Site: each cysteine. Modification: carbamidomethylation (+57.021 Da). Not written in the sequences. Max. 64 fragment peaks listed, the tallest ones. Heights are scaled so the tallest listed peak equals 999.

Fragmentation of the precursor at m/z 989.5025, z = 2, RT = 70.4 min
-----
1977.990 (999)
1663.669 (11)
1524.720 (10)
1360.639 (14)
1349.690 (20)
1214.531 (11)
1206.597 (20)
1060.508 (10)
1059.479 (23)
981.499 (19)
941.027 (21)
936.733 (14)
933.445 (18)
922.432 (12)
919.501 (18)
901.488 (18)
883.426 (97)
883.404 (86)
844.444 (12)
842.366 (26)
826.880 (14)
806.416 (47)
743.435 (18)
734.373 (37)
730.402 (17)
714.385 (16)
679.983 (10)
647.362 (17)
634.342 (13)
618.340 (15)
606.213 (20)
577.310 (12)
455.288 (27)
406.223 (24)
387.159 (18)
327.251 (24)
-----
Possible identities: {"IVLEYGMLSEEKFYEK": "high, 90%"}
Modified residues: none
Molecular formula: C92H140N18O28S
Precursor mass error: +5.0 ppm
Backbone bonds with an ion: 7 of 15
Protein match: Molecular chaperone HtpG (SAMN05444388_103243, A0A1M5KWR6)
Protein positions: 382-397
Observed mass: 1976.990 Da
Stretches of unproven order: I1-V2, G6-M7, S9-E11, K12-K16
Labelled peaks:
714.385,y5
1360.639,y11
826.880,y13²⁺
883.426,y14²⁺
455.288,b4
806.416,b7
919.501,b8
901.488,b8-H2O
1977.990,precursor

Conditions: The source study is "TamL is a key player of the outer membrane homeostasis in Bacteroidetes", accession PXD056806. The analysed material came from Flavobacterium johnsoniae. Experimental condition: medium: CYE medium. Peptides were generated by digestion with trypsin. Measurements were performed with timsTOF Pro as the instrument.